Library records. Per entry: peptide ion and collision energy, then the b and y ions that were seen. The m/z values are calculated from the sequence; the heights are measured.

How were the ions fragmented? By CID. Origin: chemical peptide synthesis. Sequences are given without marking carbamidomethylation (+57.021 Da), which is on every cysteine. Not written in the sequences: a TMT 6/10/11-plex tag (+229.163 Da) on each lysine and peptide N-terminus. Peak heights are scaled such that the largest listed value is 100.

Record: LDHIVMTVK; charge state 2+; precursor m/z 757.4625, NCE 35
343.254 / 12 = b1
376.276 / 27 = y1
458.281 / 100 = b2
475.344 / 13 = y2
528.826 / 1 = y7^2
576.392 / 26 = y3
586.339 / 1 = y8^2
595.340 / 40 = b3
707.432 / 42 = y4
708.424 / 52 = b4
806.501 / 65 = y5
807.493 / 45 = b5
919.585 / 24 = y6
938.533 / 15 = b6
1039.581 / 5 = b7
1056.644 / 81 = y7
1138.649 / 6 = b8
1171.671 / 15 = y8

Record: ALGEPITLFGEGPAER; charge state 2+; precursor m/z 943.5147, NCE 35
301.207 / 11 = b1
414.291 / 13 = b2
471.313 / 16 = b3
472.251 / 2 = y4
529.273 / 35 = y5
600.355 / 55 = b4
658.315 / 2 = y6
697.408 / 6 = b5
715.337 / 11 = y7
810.492 / 12 = b6
862.405 / 16 = y8
911.540 / 9 = b7
975.489 / 9 = y9
1024.624 / 11 = b8
1076.537 / 16 = y10
1171.692 / 12 = b9
1189.621 / 4 = y11
1228.714 / 4 = b10
1286.674 / 100 = y12
1357.756 / 26 = b11
1414.778 / 4 = b12
1415.717 / 7 = y13
1472.738 / 27 = y14
1585.822 / 18 = y15
1711.910 / 6 = b15

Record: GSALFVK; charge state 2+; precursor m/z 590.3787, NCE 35
287.192 / 12 = b1
374.224 / 21 = b2
376.276 / 91 = y1
445.261 / 44 = b3
447.287 / 2 = y6^2
475.344 / 56 = y2
558.345 / 100 = b4
622.413 / 67 = y3
705.413 / 80 = b5
735.497 / 45 = y4
804.482 / 50 = b6
806.534 / 33 = y5
893.566 / 18 = y6

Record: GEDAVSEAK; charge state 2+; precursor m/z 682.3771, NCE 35
287.192 / 4 = b1
376.276 / 12 = y1
416.234 / 12 = b2
417.250 / 1 = y6^2
447.313 / 39 = y2
531.261 / 100 = b3
576.355 / 8 = y3
602.298 / 21 = b4
663.387 / 41 = y4
701.367 / 21 = b5
762.456 / 14 = y5
788.399 / 7 = b6
833.493 / 93 = y6
917.441 / 31 = b7
948.520 / 16 = y7
988.478 / 12 = b8
1077.562 / 3 = y8

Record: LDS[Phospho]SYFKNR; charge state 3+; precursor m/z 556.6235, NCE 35
175.119 / 10 = y1
289.162 / 4 = y2
323.714 / 10 = y3^2
343.254 / 12 = b1
397.248 / 43 = y4^2
458.281 / 39 = b2
478.779 / 13 = y5^2
522.295 / 100 = y6^2
605.795 / 25 = y7^2
625.280 / 3 = b3
646.420 / 8 = y3
663.308 / 12 = y8^2
690.354 / 19 = b7^2
712.312 / 8 = b4
747.376 / 22 = b8^2
875.375 / 9 = b5
956.552 / 10 = y5
1022.443 / 1 = b6